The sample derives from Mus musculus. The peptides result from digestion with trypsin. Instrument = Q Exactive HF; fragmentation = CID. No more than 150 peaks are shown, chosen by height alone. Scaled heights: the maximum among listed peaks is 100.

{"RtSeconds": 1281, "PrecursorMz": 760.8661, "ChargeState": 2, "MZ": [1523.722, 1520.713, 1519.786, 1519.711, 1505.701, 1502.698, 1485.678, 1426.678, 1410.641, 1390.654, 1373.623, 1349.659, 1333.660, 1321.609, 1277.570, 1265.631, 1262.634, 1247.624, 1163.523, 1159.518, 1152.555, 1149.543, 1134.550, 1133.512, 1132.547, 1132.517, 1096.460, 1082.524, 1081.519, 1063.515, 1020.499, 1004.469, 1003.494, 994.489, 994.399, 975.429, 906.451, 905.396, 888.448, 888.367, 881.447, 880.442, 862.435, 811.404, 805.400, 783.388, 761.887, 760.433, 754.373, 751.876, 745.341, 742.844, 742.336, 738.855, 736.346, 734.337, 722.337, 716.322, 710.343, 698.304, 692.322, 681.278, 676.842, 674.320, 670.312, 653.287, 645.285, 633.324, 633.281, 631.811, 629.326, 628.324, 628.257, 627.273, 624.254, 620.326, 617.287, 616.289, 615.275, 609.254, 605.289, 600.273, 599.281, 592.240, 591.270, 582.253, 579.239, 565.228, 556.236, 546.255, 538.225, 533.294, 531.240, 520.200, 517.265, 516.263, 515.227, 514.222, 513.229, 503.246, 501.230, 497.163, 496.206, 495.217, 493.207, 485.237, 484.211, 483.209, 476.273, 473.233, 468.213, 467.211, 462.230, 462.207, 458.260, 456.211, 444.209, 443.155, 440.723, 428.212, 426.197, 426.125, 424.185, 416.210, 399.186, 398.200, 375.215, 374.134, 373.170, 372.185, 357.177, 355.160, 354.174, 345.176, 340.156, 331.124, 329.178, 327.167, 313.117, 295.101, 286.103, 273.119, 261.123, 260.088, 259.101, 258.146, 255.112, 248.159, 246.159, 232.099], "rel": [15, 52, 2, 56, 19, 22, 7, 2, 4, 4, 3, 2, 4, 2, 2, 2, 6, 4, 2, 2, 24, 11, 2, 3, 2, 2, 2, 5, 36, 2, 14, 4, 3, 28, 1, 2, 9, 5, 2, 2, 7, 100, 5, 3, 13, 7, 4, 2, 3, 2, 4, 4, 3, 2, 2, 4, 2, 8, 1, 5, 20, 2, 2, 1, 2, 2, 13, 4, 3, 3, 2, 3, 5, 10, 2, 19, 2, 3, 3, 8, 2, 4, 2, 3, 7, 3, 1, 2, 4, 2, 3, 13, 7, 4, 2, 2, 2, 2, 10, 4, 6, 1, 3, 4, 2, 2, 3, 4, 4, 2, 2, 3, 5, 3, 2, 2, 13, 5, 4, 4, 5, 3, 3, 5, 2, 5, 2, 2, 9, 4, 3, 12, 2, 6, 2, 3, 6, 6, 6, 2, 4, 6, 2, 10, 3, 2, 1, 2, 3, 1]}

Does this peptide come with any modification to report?
Yes, this peptide has carbamidomethylation on the N-terminus.

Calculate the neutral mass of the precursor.
1519.718 Da, obtained as 2 × (m/z − 1.00728).

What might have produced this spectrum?
1. (cam)-NSLENTLTESEAR | 85%
2. something else | 15%

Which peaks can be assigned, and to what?
246.159 → y2+
259.101 → b2+
354.174 → b3-H2O+
355.160 → b3-NH3+
372.185 → b3+
462.230 → y4+
473.233 → a4+
501.230 → b4+
591.270 → y5+
615.275 → b5+
631.811 → y11++
674.320 → y6-H2O+
692.322 → y6+
698.304 → b6-H2O+
716.322 → b6+
805.400 → y7+
811.404 → b7-H2O+
888.448 → y8-H2O+
906.451 → y8+
1020.499 → y9+
1132.517 → y10-NH3+
1149.543 → y10+
1262.634 → y11+
1349.659 → y12+
1520.713 → prec+

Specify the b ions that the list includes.
b2, b3, b4, b5 and b6.

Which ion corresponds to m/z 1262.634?
The ion at m/z 1262.634 is y11+, corresponding to the last 11 residues (LENTLTESEAR), charge 1+.

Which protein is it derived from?
Keratin, type I cuticular Ha1 (Krt31, Q61765), residues 294 to 306 (not unique: other genes encoding it, 2).